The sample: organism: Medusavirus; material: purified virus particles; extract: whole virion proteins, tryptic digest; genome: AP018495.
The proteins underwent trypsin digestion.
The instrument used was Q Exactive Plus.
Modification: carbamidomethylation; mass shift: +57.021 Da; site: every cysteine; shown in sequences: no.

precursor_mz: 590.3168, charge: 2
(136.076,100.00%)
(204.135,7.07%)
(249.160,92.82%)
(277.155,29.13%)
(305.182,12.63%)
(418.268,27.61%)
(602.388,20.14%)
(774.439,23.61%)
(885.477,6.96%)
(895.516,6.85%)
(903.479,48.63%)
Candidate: LYEGDAILTGK (prob. 99%)
PTMs: none; Precursor mass error: +0.6 ppm; Matched intensity: 98%; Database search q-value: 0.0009; Residues the ladder does not order: L1-Y2, G4-D5, A6-I7, G10-K11
What each peak is: 136.076 imm(Y) | 204.135 y2 | 249.160 a2 | 277.155 b2 | 305.182 y3 | 418.268 y4 | 602.388 y6 | 774.439 y8 | 885.477 y9-H2O | 903.479 y9